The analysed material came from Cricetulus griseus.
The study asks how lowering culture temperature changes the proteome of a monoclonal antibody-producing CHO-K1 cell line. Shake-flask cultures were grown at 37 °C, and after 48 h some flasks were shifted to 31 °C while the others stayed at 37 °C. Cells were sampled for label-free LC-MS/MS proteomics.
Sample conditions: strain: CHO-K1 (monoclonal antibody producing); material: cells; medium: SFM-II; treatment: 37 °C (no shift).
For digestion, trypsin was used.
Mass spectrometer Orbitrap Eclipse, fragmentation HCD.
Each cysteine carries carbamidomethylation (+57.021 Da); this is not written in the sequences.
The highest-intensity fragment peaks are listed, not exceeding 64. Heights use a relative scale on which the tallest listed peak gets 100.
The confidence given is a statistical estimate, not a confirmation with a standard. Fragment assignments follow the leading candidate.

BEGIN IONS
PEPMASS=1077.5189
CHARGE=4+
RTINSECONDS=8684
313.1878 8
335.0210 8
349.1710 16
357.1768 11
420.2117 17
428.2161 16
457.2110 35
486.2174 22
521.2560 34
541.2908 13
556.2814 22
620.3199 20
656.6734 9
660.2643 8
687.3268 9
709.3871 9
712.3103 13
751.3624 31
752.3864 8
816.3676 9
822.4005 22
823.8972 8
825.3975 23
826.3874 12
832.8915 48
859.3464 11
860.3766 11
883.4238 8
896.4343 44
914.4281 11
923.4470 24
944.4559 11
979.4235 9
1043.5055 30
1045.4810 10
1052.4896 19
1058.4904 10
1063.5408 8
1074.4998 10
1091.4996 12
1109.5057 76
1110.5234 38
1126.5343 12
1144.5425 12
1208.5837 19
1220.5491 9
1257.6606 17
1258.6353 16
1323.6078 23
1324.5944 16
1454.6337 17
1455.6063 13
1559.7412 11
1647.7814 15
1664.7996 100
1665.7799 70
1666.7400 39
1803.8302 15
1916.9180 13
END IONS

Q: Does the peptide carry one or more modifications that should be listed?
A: No, there is none to report.

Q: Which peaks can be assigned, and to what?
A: 349.1710 = y3, 420.2117 = y4, 521.2560 = y5, 620.3199 = y6, 751.3624 = y7, 822.4005 = y8, 923.4470 = y9, 1052.4896 = y10, 1109.5057 = y11, 1208.5837 = y12, 1323.6078 = y13, 1454.6337 = y14, 1664.7996 = y16, 832.8915 = y16^2, 357.1768 = b3, 486.2174 = b4, 712.3103 = b6, 825.3975 = b7, 896.4343 = b8, 1043.5055 = b9, 1144.5425 = b10, 1803.8302 = b16, 1916.9180 = b17, 1091.4996 = y11-H2O, 1647.7814 = y16-NH3, 823.8972 = y16-H2O^2, 1126.5343 = b10-H2O, 313.1878 = internal-IQA, 428.2161 = internal-QALD, 457.2110 = internal-PLMD, 556.2814 = internal-PLMDV

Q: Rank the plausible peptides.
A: VQEEPELAFTLGDCDVIQALDLSVPLMDVGETAMVTADSK
ID confidence: 0.99
Could also be: n/a

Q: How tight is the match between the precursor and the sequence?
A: Against the calculated m/z of 1077.5218, the error is -2.7 ppm.